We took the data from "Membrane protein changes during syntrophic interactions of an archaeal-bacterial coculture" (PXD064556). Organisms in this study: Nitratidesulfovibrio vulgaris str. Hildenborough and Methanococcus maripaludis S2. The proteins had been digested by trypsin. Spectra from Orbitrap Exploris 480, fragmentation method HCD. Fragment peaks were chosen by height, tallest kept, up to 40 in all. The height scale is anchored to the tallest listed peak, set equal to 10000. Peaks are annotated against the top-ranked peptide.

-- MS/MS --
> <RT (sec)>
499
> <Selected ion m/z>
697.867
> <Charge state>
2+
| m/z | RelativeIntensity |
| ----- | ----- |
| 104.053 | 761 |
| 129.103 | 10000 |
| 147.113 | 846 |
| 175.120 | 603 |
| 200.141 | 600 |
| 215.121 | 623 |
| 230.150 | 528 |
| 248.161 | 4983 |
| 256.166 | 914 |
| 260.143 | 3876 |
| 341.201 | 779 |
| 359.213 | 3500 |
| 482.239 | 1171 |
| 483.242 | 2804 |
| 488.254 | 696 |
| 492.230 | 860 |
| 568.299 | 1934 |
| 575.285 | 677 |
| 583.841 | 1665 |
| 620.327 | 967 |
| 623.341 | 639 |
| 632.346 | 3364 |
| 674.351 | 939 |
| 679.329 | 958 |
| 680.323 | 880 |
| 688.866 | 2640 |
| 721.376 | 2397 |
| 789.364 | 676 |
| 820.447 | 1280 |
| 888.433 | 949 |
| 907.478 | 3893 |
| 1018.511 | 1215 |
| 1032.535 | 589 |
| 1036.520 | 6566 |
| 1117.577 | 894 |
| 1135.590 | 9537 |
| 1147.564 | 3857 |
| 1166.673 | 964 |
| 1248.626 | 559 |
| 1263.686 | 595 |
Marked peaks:
129.103 → y1-H2O
1135.590 → y10
1036.520 → y9
248.161 → y2
907.478 → y8
260.143 → b2
1147.564 → b10
359.213 → b3
632.346 → y11++
688.866 → precursor-H2O++
721.376 → y6
568.299 → y10++
820.447 → y7
1018.511 → y9-H2O
620.327 → y5
674.351 → b6
1117.577 → y10-H2O
492.230 → y4
147.113 → y1
341.201 → b3-H2O
104.053 → imm(M)
488.254 → b4
575.285 → b5
623.341 → y11-H2O++
1263.686 → y11
1032.535 → b9
1248.626 → b11
230.150 → y2-H2O
Suggested sequence: MKVESVTKEDTK, 99%
Modified residues: none
Molecular formula: C58H103N15O22S
Calculated monoisotopic mass: 1393.7123 Da
Bond coverage: 11 of 11
Protein: Transcription initiation factor IIB (tfb, Q6M176)
Order not fixed by the main ion series: none